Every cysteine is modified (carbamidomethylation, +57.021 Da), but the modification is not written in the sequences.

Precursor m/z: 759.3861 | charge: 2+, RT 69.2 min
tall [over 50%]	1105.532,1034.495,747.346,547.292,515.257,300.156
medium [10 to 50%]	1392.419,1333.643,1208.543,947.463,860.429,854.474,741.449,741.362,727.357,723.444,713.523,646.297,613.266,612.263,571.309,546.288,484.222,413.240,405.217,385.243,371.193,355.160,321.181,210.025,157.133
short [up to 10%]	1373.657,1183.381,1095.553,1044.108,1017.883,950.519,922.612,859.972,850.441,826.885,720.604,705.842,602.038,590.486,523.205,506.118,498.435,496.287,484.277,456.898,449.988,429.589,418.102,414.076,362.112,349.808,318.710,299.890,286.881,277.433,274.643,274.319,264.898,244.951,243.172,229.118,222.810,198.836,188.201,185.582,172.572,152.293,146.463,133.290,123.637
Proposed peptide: AIDIASSITMPQDR (0.99)
Theoretical neutral mass: 1516.7555 Da | Mass error: +1.4 ppm | Share of listed intensity explained: 46% | Residues the ladder does not order: A1-I2, P11-R14
Labelled peaks: [(157.133, "a2"), (229.118, "int(ID)"), (300.156, "b3"), (385.243, "a4"), (413.240, "b4"), (484.277, "b5"), (515.257, "y4"), (571.309, "b6"), (646.297, "y5"), (747.346, "y6"), (860.429, "y7"), (947.463, "y8"), (1034.495, "y9"), (1105.532, "y10"), (1333.643, "y12")]

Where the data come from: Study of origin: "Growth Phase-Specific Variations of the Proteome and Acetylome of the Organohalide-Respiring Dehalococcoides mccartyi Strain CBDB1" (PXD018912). Sample organism: Dehalococcoides mccartyi CBDB1. Experimental condition: strain: CBDB1; material: cells; medium: carbonate-buffered synthetic medium with acetate, hydrogen and 1,2,3-trichlorobenzene. Digestion protease: trypsin.